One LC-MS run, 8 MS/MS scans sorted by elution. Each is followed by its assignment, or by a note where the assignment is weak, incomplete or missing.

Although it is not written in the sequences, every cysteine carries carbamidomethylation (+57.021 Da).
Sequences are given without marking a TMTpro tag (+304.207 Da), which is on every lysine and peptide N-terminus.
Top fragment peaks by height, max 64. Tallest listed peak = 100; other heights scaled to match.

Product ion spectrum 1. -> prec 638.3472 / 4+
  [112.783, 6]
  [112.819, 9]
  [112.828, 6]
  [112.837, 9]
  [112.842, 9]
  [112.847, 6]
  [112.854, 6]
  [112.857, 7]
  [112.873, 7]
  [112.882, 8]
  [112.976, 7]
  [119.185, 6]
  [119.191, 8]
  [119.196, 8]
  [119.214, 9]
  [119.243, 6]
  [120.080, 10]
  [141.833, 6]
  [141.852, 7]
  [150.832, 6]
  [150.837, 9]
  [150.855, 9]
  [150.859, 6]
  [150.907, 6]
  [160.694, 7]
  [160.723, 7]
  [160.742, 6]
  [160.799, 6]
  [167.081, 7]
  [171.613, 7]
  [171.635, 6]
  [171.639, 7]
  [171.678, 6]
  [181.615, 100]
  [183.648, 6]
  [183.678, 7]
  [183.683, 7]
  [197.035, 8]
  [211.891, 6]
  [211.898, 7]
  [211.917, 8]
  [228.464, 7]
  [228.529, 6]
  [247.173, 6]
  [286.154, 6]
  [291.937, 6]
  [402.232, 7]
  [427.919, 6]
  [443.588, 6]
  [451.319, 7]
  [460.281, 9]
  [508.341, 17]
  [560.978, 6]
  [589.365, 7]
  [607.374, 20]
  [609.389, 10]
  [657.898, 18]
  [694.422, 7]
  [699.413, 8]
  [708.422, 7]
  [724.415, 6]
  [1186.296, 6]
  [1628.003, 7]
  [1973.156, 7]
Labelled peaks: -
Top hit: unknown

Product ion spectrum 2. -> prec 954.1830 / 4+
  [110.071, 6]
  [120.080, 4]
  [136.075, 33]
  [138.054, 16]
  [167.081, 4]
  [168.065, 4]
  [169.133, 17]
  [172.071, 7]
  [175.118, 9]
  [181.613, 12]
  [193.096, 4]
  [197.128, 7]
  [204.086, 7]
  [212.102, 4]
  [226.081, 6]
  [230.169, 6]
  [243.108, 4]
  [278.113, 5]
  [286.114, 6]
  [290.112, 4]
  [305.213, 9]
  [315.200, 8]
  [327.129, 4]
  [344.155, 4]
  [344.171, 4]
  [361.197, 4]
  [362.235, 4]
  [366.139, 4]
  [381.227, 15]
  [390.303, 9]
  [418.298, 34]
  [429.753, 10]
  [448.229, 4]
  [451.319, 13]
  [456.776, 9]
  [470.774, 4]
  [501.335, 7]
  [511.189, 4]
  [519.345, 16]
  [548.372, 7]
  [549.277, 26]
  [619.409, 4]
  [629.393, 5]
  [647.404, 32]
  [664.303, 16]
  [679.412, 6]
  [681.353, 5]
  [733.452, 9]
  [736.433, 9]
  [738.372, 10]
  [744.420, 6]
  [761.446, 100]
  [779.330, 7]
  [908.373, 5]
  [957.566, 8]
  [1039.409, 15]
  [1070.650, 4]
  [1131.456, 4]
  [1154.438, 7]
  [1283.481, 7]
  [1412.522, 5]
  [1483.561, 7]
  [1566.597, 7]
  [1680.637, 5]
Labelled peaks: -
Top hit: not identified

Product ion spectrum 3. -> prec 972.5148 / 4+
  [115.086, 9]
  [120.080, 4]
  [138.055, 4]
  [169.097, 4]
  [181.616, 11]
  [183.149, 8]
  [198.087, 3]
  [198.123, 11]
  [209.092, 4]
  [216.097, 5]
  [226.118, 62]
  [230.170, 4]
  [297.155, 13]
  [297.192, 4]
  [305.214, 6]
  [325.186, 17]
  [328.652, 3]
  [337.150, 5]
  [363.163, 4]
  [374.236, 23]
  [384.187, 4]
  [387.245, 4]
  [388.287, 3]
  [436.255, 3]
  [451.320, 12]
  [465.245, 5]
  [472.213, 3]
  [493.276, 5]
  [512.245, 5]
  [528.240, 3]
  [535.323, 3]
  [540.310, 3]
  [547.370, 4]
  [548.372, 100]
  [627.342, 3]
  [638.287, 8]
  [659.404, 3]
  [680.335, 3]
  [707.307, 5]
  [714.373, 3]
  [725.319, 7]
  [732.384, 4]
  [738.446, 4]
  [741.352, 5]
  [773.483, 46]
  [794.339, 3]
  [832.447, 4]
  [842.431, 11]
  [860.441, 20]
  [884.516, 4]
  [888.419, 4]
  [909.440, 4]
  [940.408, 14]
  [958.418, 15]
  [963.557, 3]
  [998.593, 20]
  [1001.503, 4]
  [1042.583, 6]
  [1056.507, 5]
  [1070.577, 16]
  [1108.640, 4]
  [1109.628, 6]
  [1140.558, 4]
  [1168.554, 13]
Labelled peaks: y(1) +K 451.320; b(1) +C 465.245; b(7) 1070.577; b(10) 2+ +QTQ 714.373; y(15)-H2O 2+ 1042.583; intact tag 305.214
Top hit: CAGNHIIQTQLMNDLLVGIRVS[+79.9663]MM[+15.9949]LVQK
Match probability: 20%
Close rivals: CAGNHIIQTQLMNDLLVGIRVS[+79.9663]M[+15.9949]MLVQK (confidence 10%); CAGNHIIQTQLM[+15.9949]NDLLVGIRVS[+79.9663]MMLVQK (confidence 5%); something unlisted (confidence 65%)
Same sequence; the site is what is uncertain.

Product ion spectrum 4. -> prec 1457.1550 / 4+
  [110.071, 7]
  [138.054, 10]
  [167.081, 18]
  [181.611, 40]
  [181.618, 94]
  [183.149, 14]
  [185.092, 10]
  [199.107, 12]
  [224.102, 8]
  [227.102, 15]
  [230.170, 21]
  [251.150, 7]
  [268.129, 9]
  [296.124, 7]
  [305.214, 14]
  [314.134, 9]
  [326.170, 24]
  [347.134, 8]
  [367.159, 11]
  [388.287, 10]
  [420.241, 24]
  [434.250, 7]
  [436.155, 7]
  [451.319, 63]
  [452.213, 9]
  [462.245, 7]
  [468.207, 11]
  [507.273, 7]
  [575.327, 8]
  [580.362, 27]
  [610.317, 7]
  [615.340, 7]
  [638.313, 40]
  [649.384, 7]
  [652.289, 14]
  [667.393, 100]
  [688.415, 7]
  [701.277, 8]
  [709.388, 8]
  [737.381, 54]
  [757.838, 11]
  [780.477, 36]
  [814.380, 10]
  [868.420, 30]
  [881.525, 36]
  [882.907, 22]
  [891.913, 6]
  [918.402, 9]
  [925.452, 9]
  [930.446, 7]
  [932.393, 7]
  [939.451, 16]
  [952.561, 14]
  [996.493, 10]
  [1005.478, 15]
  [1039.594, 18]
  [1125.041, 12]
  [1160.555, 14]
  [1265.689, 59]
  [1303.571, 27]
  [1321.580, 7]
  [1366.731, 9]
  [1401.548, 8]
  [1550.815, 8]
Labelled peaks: -
Top hit: no confident match

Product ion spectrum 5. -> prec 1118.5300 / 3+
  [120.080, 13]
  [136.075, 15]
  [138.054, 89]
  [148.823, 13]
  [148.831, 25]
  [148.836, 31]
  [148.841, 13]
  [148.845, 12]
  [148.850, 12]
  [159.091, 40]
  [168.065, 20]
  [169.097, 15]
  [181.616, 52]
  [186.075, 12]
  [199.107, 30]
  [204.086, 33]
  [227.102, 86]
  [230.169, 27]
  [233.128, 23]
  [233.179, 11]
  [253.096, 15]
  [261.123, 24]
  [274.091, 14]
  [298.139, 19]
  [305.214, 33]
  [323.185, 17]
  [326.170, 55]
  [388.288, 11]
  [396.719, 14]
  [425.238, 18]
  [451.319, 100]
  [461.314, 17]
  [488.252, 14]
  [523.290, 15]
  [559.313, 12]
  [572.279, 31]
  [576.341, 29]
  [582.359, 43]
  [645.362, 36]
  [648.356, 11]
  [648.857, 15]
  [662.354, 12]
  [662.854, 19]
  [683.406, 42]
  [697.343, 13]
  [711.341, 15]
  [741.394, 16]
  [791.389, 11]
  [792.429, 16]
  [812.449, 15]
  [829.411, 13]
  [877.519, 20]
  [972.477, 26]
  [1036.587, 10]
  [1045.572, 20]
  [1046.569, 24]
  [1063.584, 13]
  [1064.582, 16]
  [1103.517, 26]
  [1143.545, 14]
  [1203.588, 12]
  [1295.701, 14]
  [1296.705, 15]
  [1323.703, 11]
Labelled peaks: y(1) +K 451.319; b(7) 1143.545; b(7) 2+ 572.279; b(7)-H3PO4 1045.572; b(7)-H3PO4 2+ 523.290; imm. F 120.080; intact tag 305.214; b(7)-H3PO4 iso1 1046.569
Top hit: ERS[+79.9663]ISADSFDQRDPGTPNDDSDIK
Match probability: 30%
Close rivals: ERSIS[+79.9663]ADSFDQRDPGTPNDDSDIK (confidence 20%); something unlisted (confidence 50%)
Same sequence; the site is what is uncertain.

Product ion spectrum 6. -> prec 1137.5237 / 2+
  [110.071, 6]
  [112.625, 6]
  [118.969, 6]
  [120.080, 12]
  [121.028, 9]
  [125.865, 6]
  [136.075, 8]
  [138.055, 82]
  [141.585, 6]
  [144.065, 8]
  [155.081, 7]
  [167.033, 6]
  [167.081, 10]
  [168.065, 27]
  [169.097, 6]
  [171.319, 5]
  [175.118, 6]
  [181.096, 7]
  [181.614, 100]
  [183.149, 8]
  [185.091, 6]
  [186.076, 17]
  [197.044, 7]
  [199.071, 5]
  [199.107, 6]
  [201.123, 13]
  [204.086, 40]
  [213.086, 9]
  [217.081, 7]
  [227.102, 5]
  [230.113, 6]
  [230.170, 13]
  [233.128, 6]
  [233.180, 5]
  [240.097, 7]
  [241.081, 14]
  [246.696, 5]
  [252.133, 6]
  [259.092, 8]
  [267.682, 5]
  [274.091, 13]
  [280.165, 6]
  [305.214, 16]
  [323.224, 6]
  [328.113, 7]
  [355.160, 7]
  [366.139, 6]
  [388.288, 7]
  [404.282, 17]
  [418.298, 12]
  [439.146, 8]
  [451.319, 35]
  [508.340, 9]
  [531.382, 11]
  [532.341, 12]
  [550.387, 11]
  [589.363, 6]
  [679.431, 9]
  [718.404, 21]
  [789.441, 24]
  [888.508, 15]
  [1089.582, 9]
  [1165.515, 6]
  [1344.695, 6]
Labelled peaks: -
Top hit: no peptide assigned

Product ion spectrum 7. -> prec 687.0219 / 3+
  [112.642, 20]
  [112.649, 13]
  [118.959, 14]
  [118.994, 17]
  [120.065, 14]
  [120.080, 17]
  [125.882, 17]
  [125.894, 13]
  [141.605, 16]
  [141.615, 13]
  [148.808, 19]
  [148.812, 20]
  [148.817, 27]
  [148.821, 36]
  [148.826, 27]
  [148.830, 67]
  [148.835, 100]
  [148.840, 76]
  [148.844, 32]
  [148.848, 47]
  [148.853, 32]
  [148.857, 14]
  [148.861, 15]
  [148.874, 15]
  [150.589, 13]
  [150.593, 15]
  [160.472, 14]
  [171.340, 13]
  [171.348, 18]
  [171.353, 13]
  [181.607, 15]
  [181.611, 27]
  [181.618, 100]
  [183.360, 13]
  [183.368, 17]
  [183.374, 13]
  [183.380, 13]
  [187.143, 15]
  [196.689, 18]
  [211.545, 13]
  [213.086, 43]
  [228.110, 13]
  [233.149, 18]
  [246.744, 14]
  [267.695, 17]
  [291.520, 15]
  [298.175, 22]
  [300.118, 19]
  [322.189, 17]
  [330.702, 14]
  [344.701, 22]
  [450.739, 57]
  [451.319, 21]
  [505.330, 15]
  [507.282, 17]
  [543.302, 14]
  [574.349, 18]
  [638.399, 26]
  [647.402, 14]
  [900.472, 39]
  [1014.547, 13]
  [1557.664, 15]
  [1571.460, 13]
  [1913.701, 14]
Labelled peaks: -
Top hit: no peptide assigned

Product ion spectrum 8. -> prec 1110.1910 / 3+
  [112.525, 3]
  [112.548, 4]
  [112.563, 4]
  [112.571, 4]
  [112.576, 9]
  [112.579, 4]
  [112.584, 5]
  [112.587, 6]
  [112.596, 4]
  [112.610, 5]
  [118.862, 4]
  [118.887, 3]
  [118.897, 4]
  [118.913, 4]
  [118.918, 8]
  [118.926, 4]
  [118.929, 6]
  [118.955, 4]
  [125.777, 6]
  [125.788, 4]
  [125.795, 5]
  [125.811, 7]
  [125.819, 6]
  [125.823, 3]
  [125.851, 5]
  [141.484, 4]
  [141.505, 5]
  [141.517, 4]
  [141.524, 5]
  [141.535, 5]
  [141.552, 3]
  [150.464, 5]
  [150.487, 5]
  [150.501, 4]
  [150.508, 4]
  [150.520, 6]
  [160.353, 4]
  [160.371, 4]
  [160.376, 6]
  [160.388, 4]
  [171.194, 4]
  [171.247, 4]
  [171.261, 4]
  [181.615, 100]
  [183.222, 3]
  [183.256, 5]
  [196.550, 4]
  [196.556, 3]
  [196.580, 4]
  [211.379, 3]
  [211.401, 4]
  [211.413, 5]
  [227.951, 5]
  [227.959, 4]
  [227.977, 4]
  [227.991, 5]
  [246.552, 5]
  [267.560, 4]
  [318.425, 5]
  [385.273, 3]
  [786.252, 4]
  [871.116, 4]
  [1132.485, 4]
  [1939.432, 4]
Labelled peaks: -
Top hit: unknown

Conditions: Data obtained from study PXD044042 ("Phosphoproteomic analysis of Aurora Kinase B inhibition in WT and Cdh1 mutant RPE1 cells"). Organism(s): Homo sapiens. Proteolysis: trypsin. Spectra from Orbitrap Eclipse, fragmentation method HCD.